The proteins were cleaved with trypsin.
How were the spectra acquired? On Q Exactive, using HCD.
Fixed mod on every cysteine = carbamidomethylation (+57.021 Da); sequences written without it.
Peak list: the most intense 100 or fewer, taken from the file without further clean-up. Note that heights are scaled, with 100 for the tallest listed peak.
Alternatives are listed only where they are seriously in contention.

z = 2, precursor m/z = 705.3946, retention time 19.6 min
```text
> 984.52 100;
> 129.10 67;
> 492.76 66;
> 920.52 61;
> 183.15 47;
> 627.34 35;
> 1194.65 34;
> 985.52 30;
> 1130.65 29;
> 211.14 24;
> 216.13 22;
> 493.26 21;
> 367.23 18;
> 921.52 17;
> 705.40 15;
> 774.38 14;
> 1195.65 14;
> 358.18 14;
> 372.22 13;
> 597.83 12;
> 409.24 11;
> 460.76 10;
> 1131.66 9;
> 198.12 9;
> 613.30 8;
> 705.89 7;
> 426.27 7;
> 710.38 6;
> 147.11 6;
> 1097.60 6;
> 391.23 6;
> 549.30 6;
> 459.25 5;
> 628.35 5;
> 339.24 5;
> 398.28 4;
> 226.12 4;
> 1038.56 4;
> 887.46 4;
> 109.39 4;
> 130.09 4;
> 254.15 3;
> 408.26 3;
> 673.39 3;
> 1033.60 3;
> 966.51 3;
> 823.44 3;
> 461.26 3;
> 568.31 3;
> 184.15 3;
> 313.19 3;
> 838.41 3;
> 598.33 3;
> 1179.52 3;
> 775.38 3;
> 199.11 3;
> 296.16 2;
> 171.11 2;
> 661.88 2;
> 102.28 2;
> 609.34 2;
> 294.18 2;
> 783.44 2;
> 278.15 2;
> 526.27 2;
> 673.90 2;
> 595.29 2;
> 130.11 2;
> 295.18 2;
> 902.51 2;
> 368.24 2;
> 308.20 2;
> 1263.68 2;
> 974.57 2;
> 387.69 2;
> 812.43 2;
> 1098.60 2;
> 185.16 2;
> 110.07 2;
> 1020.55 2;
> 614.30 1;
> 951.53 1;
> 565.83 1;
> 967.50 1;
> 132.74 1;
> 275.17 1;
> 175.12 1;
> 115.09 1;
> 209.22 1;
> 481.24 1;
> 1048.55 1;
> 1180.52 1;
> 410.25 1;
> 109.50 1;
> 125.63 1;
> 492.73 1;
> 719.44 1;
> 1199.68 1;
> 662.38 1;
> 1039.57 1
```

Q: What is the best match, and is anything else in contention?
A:
* SKPIPIM(+15.99)PASPQK (prob. 0.99)

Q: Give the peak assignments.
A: [(984.52, "y9"), (129.10, "y1-18"), (492.76, "y9^2+"), (920.52, "y9-64"), (183.15, "PI-28 internal"), (627.34, "y6"), (1194.65, "y11"), (985.52, "y9 isotope"), (1130.65, "y11-64"), (211.14, "PI internal"), (216.13, "b2"), (493.26, "y9^2+ isotope"), (921.52, "y9-64 isotope"), (774.38, "y7"), (1195.65, "y11 isotope"), (358.18, "PIM(+15.99) internal"), (372.22, "y3"), (597.83, "y11^2+"), (409.24, "b4-17"), (460.76, "y9-64^2+"), (1131.66, "y11-64 isotope"), (198.12, "b2-18"), (613.30, "PIM(+15.99)PAS internal"), (426.27, "b4"), (710.38, "y7-64"), (147.11, "y1"), (1097.60, "y10"), (549.30, "y10^2+"), (459.25, "y4"), (628.35, "y6 isotope"), (339.24, "KPI internal"), (398.28, "a4"), (226.12, "PQ internal"), (1038.56, "b10"), (887.46, "y8"), (130.09, "y1-17"), (408.26, "b4-18"), (673.39, "parent-64^2+"), (1033.60, "y10-64"), (966.51, "y9-18"), (461.26, "y9-64^2+ isotope"), (568.31, "b11^2+"), (184.15, "PI-28 internal isotope"), (313.19, "b3"), (598.33, "y11^2+ isotope"), (775.38, "y7 isotope"), (199.11, "b2-17"), (296.16, "b3-17"), (661.88, "y12^2+"), (609.34, "y6-18"), (783.44, "b7"), (526.27, "PIM(+15.99)PA internal"), (673.90, "parent-64^2+ isotope"), (130.11, "y1-18 isotope"), (295.18, "b3-18"), (308.20, "PIP internal"), (1263.68, "b12"), (974.57, "b10-64"), (387.69, "y7^2+"), (1098.60, "y10 isotope"), (1020.55, "b10-18"), (614.30, "PIM(+15.99)PAS internal isotope"), (951.53, "b9"), (565.83, "y11-64^2+"), (967.50, "y9-17"), (275.17, "y2"), (481.24, "PASPQ internal"), (410.25, "b4-17 isotope"), (719.44, "b7-64"), (1199.68, "b12-64"), (662.38, "y12^2+ isotope"), (1039.57, "b10 isotope")]